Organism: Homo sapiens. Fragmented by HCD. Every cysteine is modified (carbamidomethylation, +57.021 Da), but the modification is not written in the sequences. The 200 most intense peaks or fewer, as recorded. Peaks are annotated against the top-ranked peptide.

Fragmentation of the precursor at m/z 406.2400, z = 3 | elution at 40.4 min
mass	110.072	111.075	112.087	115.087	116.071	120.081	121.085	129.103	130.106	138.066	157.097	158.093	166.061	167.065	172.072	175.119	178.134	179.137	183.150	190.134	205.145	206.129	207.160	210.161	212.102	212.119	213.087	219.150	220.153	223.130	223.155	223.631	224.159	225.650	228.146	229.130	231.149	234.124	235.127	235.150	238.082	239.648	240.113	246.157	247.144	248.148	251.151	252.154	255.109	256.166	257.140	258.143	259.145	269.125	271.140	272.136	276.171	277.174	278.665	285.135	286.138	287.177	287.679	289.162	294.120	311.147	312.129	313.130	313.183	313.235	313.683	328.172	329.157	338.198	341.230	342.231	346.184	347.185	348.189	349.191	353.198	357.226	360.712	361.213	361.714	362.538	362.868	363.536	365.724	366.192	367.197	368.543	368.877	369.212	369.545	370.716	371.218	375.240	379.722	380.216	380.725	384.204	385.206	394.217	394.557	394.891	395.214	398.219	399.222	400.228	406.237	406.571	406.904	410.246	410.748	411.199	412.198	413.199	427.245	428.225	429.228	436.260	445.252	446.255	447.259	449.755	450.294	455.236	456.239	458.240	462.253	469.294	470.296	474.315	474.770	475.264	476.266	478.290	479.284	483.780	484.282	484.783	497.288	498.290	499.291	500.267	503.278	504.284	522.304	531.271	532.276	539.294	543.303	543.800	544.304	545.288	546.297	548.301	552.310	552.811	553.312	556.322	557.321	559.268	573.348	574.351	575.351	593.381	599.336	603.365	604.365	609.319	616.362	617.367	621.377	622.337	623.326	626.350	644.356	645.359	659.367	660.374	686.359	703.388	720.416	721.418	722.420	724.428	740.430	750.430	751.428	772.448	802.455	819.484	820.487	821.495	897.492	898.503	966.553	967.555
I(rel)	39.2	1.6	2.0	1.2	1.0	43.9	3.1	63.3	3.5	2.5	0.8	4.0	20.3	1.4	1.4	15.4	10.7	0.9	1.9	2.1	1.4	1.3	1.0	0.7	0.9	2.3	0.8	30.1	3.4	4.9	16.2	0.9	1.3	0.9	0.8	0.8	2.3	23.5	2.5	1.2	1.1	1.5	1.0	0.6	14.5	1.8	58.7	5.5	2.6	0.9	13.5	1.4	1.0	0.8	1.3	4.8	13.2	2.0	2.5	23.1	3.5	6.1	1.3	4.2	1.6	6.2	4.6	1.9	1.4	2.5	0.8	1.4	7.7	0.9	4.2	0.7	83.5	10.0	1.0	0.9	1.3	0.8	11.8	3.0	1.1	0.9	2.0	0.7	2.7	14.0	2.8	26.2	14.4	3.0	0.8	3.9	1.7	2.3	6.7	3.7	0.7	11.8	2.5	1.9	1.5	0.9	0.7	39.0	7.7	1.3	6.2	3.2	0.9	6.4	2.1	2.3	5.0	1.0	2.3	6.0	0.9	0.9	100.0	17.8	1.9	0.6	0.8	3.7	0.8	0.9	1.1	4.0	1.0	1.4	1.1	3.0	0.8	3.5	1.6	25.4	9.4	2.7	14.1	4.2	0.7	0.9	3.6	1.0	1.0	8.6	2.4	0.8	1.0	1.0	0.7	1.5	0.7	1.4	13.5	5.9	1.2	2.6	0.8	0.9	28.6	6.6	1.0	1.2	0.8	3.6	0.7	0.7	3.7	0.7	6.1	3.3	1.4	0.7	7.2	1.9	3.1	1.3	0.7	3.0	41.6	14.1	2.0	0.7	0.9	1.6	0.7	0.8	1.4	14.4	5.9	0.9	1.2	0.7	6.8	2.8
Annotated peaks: 110.072 is immonium H, 111.075 is immonium H isotope, 112.087 is immonium R-17, 120.081 is immonium F, 121.085 is immonium F isotope, 129.103 is VG-28 internal, 130.106 is VG-28 internal isotope, 157.097 is VG internal, 158.093 is y1-17, 172.072 is GN internal, 175.119 is y1, 219.150 is FV-28 internal, 220.153 is FV-28 internal isotope, 223.130 is y4^2, 223.155 is a2, 223.631 is y4^2 isotope, 224.159 is a2 isotope, 247.144 is FV internal, 248.148 is FV internal isotope, 251.151 is b2, 252.154 is b2 isotope, 257.140 is HF-28 internal, 258.143 is HF-28 internal isotope, 271.140 is VGN internal, 272.136 is y2-17, 276.171 is FK internal, 277.174 is FK internal isotope, 278.665 is y5-17^2, 285.135 is HF internal, 286.138 is HF internal isotope, 287.177 is y5^2, 287.679 is y5^2 isotope, 289.162 is y2, 328.172 is y3-18, 329.157 is y3-17, 346.184 is y3, 347.185 is y3 isotope, 348.189 is y3 2nd isotope, 360.712 is y6^2, 361.213 is y6^2 isotope, 361.714 is y6^2 2nd isotope, 368.543 is y9^3, 368.877 is y9^3 isotope, 369.212 is y9^3 2nd isotope, 369.545 is y9^3 3rd isotope, 375.240 is VFK internal, 384.204 is HFV internal, 385.206 is HFV internal isotope, 398.219 is b3, 399.222 is b3 isotope, 400.228 is b3 2nd isotope, 406.237 is p^3, 406.571 is p^3 isotope, 406.904 is p^3 2nd isotope, 410.246 is y7^2, 410.748 is y7^2 isotope, 427.245 is y4-18, 428.225 is y4-17, 429.228 is y4-17 isotope, 436.260 is b7^2, 445.252 is y4, 446.255 is y4 isotope, 447.259 is y4 2nd isotope, 469.294 is a4, 470.296 is a4 isotope, 475.264 is y8-17^2, 483.780 is y8^2, 484.282 is y8^2 isotope, 484.783 is y8^2 2nd isotope, 497.288 is b4, 498.290 is b4 isotope, 499.291 is b4 2nd isotope, 522.304 is FVFK internal, 531.271 is HFVF internal, 532.276 is HFVF internal isotope, 543.800 is y9-17^2, 544.304 is y9-17^2 isotope, 552.310 is y9^2, 552.811 is y9^2 isotope, 553.312 is y9^2 2nd isotope, 556.322 is y5-17, 557.321 is y5-17 isotope, 573.348 is y5, 574.351 is y5 isotope, 575.351 is y5 2nd isotope, 616.362 is a5, 617.367 is a5 isotope, 626.350 is b5-18, 644.356 is b5, 645.359 is b5 isotope, 703.388 is y6-17, 720.416 is y6, 721.418 is y6 isotope, 722.420 is y6 2nd isotope, 772.448 is b6, 802.455 is y7-17, 819.484 is y7, 820.487 is y7 isotope, 821.495 is y7 2nd isotope, 966.553 is y8, 967.555 is y8 isotope
Possible identities:
- LHFVFKVGNR (90%)
Monoisotopic mass: 1215.6877 Da; Share of listed intensity explained: 82%; Protein's organism: Homo sapiens; Neutral mass: 1215.698 Da; Order not fixed by the main ion series: none